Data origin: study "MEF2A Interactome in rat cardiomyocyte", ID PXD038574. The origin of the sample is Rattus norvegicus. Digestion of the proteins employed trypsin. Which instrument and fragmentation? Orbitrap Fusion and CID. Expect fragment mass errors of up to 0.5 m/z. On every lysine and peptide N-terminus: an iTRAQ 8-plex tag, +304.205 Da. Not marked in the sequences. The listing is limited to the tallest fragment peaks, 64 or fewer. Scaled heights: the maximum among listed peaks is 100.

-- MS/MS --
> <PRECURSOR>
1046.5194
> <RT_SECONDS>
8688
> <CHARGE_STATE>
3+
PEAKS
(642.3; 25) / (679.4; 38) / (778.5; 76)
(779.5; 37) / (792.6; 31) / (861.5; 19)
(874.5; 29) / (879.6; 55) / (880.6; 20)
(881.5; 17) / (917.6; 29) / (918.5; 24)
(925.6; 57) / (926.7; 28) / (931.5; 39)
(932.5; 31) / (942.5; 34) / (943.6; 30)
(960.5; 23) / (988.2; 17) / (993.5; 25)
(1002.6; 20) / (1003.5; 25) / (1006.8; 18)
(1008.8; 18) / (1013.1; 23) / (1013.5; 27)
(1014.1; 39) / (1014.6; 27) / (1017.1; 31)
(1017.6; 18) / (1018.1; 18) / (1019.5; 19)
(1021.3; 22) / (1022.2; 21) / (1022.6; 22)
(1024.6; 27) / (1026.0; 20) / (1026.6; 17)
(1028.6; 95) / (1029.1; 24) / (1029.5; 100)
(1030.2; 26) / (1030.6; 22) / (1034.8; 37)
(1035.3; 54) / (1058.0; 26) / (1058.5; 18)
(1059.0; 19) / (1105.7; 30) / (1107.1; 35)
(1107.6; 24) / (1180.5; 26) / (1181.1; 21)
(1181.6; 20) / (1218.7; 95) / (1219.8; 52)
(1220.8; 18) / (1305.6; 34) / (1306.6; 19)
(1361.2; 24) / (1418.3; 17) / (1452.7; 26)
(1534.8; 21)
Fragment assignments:
m/z 1218.7: b8 or y11
m/z 879.6: b5
m/z 679.4: b3
m/z 1305.6: y12
m/z 792.6: b4
m/z 1017.1: y19++
m/z 1105.7: b7
m/z 874.5: y8
m/z 1452.7: y13
m/z 642.3: y6
m/z 1003.5: y9
m/z 960.5: y18++ or b15++
m/z 880.6: b5 iso1
m/z 1306.6: y12 iso1
Peptide call: LNFLSPELPAVAEFSTNETMGHSADR
Conf.: 90%
Elemental formula: C130[13C]7H213N36[15N]O45S
Share of listed intensity explained: 24%
Bonds covered: 9 of 25
Source protein: Trifunctional enzyme subunit beta, mitochondrial (Hadhb, Q60587)
Position in protein: 205-230
Species: Rattus norvegicus